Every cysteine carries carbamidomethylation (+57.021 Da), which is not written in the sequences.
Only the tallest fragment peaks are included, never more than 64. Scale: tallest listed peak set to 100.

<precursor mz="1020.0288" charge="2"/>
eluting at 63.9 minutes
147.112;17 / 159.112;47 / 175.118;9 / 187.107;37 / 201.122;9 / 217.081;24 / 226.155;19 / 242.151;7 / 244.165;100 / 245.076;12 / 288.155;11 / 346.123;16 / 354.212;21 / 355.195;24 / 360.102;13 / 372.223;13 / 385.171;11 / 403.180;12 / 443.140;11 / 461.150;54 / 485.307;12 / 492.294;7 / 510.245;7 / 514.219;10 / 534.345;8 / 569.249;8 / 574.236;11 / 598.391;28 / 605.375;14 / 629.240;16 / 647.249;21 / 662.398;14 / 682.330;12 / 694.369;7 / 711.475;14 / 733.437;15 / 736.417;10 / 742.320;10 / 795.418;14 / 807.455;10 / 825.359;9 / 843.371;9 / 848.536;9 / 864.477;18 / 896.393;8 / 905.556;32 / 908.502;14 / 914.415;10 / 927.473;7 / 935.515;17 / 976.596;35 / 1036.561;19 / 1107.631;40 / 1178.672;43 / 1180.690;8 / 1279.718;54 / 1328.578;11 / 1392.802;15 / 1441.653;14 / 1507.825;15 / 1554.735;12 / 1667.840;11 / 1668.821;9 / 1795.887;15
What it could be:
  SVTDEDLTAMAGHILLQPK: 0.99
Modified residues: none; Elemental formula: C88H147N23O30S; Explained intensity: 77%; Protein: Photosystem II extrinsic protein V (psbV, A0T0C6)
Labelled peaks: 147.112 [y_1], 159.112 [a_2], 187.107 [b_2], 201.122 [int(VT)], 217.081 [int(TD)], 226.155 [y_2-18], 242.151 [int(LQ)], 244.165 [y_2], 245.076 [int(DE)], 288.155 [b_3], 346.123 [int(TDE)], 354.212 [y_3-18], 355.195 [y_3-17], 360.102 [int(DED)], 372.223 [y_3], 385.171 [b_4-18], 403.180 [b_4], 461.150 [int(TDED)], 485.307 [y_4], 514.219 [b_5-18], 598.391 [y_5], 629.240 [b_6-18], 647.249 [b_6], 711.475 [y_6], 742.320 [b_7-18], 843.371 [b_8-18], 848.536 [y_7], 905.556 [y_8], 914.415 [b_9-18], 976.596 [y_9], 1107.631 [y_10], 1178.672 [y_11], 1279.718 [y_12], 1328.578 [b_13], 1392.802 [y_13], 1441.653 [b_14], 1507.825 [y_14], 1554.735 [b_15], 1667.840 [b_16], 1795.887 [b_17]

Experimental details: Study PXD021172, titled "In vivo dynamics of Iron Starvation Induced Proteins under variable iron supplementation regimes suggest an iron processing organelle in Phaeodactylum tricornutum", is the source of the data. The specimen is from Phaeodactylum tricornutum. Recorded for this sample: material: cells. Digestion: trypsin. MS used: Q Exactive Plus.